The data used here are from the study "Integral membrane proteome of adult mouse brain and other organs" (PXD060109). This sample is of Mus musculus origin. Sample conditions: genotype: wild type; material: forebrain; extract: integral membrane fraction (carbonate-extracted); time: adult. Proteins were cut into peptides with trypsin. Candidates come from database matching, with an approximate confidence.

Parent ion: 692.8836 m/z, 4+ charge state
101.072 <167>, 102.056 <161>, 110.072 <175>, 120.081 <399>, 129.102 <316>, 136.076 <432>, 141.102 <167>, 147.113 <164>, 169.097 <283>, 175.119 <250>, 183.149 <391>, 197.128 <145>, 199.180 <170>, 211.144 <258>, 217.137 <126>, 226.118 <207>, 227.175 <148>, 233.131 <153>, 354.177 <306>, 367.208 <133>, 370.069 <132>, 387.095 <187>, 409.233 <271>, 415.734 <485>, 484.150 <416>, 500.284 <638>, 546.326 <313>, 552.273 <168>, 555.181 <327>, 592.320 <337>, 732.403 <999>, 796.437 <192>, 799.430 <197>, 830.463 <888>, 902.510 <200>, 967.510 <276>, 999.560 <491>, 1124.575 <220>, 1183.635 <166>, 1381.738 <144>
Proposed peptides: {"LLEGSLGEPAPLPLPTPQQPPAGVPHR": 0.90}
Precursor error: +1.2 ppm; Cleavages seen: 10 of 26; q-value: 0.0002; Organism: Mus musculus; Observed mass: 2767.505 Da
Annotated peaks: {"175.119": "y(1)", "409.233": "y(3)", "367.208": "y(7)^2", "830.463": "y(8)", "415.734": "y(8)^2", "1183.635": "y(11)", "592.320": "y(11)^2", "1381.738": "y(13)", "796.437": "y(15)^2", "227.175": "b(2)", "799.430": "b(8)", "967.510": "b(10)", "199.180": "a(2)", "226.118": "int PAG", "354.177": "int PQQ", "101.072": "imm(Q)", "102.056": "imm(E)", "110.072": "imm(H)"}